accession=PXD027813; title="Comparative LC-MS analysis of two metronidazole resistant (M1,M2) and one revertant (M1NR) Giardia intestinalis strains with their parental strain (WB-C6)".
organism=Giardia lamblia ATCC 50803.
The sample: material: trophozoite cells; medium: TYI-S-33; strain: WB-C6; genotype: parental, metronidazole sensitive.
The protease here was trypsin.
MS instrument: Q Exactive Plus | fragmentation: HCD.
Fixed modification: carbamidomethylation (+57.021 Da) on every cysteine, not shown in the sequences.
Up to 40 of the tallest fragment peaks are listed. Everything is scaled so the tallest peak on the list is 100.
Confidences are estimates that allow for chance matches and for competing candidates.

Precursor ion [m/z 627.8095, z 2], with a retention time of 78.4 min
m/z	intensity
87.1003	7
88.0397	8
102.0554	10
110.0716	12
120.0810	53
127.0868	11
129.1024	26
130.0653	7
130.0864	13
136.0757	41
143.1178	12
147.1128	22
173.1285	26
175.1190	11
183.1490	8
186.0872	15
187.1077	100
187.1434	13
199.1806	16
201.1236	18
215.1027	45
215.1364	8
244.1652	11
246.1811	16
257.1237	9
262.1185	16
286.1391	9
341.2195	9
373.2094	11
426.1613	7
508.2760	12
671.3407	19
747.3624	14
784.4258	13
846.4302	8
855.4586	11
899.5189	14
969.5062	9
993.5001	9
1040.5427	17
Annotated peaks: imm. D = 88.0397, imm. E = 102.0554, imm. F = 120.0810, y1+ = 175.1190, b2+ = 262.1185, y7+ = 747.3624, y8+ = 846.4302, y9+ = 993.5001
Rank 1: FNFVDLAGSER (fairly confident)
PTMs: none
Formula: C56H83N15O18
Bonds covered: 4 of 10
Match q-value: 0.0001
Protein: Kinesin-like protein (GL50803_0010137, A8BDB4)
Protein positions: 246-256
Observed mass: 1253.604 Da